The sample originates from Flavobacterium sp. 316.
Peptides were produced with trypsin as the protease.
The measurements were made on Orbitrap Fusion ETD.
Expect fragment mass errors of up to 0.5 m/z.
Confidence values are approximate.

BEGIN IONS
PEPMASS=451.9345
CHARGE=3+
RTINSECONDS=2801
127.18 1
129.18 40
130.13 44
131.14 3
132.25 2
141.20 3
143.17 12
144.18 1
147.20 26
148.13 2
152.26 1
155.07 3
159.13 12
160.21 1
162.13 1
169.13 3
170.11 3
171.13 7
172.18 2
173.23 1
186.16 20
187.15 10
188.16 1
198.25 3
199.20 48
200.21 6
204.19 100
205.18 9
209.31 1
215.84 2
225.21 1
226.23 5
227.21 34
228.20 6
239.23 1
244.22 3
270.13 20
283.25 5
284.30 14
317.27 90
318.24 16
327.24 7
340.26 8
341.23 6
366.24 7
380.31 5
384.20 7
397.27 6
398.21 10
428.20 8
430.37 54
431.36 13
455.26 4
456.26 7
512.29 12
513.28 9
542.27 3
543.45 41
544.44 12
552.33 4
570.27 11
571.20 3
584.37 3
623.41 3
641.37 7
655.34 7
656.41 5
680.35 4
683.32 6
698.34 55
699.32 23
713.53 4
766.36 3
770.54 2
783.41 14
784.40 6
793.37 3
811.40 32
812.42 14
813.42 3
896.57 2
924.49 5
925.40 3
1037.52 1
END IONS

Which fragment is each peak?
129.18: y1-H2O
130.13: y1-NH3
147.20: y1
159.13: immonium W
186.16: y2-H2O
198.25: a2
204.19: y2
226.23: b2
283.25: b3
317.27: y3
380.31: b4-H2O
398.21: b4
430.37: y4
431.36: y4 isotope
543.45: y5
544.44: y5 isotope
584.37: b5
641.37: b6
680.35: b7-H2O
698.34: b7
699.32: b7 isotope
713.53: y7
770.54: y8
811.40: b8
812.42: b8 isotope
924.49: b9
925.40: b9 isotope

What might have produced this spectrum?
KPGDWGGIIILGK (0.99)